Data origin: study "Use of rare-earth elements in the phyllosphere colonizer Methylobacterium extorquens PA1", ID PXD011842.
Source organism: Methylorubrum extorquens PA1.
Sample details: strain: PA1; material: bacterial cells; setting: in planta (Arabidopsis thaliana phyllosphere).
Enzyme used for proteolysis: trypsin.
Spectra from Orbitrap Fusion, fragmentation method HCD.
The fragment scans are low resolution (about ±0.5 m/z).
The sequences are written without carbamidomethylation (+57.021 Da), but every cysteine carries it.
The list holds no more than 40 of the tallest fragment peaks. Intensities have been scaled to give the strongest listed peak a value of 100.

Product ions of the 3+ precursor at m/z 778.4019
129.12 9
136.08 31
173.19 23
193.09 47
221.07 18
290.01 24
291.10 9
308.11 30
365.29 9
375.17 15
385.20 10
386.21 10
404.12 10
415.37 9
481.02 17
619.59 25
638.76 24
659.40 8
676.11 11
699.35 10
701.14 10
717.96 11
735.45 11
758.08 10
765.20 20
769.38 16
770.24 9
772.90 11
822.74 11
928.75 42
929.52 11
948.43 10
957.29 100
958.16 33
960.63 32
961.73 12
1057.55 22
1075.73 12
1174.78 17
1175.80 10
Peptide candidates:
1. GYSIGPDDQLIVDPEKTTSLGK [0.99]
PTMs: none | Elemental formula: C102H165N25O37 | Calculated mass: 2332.1798 Da | Precursor error: +1.7 ppm | Intensity explained: 66% | Precursor neutral mass: 2332.184 Da
Labelled peaks:
129.12 9 y1-18
136.08 31 Imm-Y
173.19 23 none
193.09 47 a2
221.07 18 b2
290.01 24 none
291.10 9 none
308.11 30 b3
365.29 9 none
375.17 15 none
385.20 10 none
386.21 10 none
404.12 10 none
415.37 9 none
481.02 17 y9^2
619.59 25 y17^3
638.76 24 y18^3
659.40 8 none
676.11 11 y19^3
699.35 10 none
701.14 10 y13^2
717.96 11 none
735.45 11 none
758.08 10 none
765.20 20 y14^2
769.38 16 none
770.24 9 none
772.90 11 none
822.74 11 y15^2
928.75 42 y17^2
929.52 11 none
948.43 10 none
957.29 100 y18^2
958.16 33 none
960.63 32 y9
961.73 12 y9 13C
1057.55 22 y10-18 or y20^2
1075.73 12 y10
1174.78 17 y11
1175.80 10 y11 13C